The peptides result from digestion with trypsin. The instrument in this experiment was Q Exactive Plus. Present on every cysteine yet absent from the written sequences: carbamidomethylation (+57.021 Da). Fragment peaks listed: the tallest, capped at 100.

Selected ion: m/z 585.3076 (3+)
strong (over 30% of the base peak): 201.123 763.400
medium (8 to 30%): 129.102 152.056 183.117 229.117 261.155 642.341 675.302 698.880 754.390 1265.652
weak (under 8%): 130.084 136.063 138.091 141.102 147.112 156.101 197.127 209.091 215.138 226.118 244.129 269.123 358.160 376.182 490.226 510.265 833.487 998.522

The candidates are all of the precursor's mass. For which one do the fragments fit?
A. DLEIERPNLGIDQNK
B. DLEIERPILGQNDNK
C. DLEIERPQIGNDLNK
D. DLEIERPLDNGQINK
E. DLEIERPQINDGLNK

B = DLEIERPILGQNDNK. Number of matched b and y ions: 8 for A, 11 for B, 9 for C, 8 for D and 8 for E.

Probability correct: 99%
Assigned peaks: 129.102 y1-H2O | 130.084 y1-NH3 | 147.112 y1 | 201.123 a2 | 229.117 b2 | 244.129 y2-NH3 | 261.155 y2 | 358.160 b3 | 376.182 y3 | 490.226 y4 | 642.341 y11(2+) | 675.302 y6 | 698.880 y12(2+) | 754.390 y13-H2O(2+) | 763.400 y13(2+) | 998.522 y9 | 1265.652 y11-H2O